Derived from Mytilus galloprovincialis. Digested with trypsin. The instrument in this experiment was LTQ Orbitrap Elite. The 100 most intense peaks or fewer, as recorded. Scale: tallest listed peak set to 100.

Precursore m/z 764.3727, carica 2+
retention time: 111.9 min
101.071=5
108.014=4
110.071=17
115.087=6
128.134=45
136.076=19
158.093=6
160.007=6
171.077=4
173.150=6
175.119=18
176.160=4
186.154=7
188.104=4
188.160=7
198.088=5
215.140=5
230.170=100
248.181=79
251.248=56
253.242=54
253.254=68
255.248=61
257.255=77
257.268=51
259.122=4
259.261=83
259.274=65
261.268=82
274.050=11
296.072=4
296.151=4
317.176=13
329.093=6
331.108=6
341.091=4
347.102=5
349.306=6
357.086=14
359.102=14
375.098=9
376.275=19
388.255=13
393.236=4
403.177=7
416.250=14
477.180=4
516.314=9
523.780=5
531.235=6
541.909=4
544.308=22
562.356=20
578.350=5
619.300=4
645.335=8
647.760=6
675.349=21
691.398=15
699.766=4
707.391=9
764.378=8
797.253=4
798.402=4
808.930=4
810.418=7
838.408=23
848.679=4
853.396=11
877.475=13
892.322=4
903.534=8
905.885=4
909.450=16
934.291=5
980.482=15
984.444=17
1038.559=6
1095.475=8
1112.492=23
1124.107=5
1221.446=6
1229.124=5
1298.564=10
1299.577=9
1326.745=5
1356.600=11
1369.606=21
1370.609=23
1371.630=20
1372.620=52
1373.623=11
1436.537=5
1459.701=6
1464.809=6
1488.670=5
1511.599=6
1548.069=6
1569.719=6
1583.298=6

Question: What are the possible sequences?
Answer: (tmt)-WQMYAAQNMR
How sure: almost certain, 99%
Runners-up: none in contention

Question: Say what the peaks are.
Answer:
Imm-Q: 101.071
reporter ion: 128.134
Imm-Y: 136.076
y1-NH3: 158.093
y1: 175.119
tag ion: 230.170
a1: 388.255
y3-NH3: 403.177
b1: 416.250
a2: 516.314
y4-NH3: 531.235
b2: 544.308
y5: 619.300
b3: 675.349
precursor²⁺: 764.378
a4: 810.418
b4: 838.408
y7: 853.396
b5: 909.450
b6: 980.482
y8: 984.444
y9-NH3: 1095.475
y9: 1112.492

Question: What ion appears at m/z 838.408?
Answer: Ion: b4. m/z: 838.408. Corresponds to the first 4 residues (WQMY), charge 1+.

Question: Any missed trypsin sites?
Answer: None were missed.

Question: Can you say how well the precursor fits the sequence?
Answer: The m/z should be 764.3735 in theory, so the error is -1.1 ppm.